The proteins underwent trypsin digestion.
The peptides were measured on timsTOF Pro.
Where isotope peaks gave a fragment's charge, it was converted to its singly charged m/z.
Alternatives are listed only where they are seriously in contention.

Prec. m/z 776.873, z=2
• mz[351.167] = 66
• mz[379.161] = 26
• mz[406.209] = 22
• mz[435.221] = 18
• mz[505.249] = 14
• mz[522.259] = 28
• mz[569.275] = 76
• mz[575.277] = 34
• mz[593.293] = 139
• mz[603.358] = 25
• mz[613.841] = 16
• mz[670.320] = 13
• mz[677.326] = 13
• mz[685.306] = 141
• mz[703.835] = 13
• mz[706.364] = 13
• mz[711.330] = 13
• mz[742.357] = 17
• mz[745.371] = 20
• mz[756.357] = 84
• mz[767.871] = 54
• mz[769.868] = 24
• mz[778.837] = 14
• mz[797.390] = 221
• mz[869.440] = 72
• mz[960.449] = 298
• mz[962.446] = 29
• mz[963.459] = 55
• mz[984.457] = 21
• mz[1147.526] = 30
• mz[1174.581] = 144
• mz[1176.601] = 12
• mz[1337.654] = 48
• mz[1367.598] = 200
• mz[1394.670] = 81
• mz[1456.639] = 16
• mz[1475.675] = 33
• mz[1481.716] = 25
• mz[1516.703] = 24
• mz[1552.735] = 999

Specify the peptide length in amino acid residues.
Number of residues: 12.

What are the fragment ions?
mz,ion
351.167,a_4
379.161,b_4
406.209,y_3
435.221,b_7^2
522.259,int SGYK[hydroxyisobutyryl]
569.275,y_4
575.277,b_5-H2O
593.293,b_5
756.357,b_6
767.871,precursor-H2O^2
797.390,y_6
869.440,b_7
960.449,y_7
984.457,b_8
1147.526,b_9
1174.581,y_8
1337.654,y_9
1394.670,y_10
1481.716,y_11
1552.735,precursor

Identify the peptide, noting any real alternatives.
ASGYK[hydroxyisobutyryl]YLDYMQK
Certainty: 0.90
Alternative assignments: n/a

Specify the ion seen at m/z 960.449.
Ion y_7 is the peak at m/z 960.449: the last 7 residues (YLDYMQK), charge 1+.

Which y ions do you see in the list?
y3, y4, y6, y7, y8, y9, y10 and y11.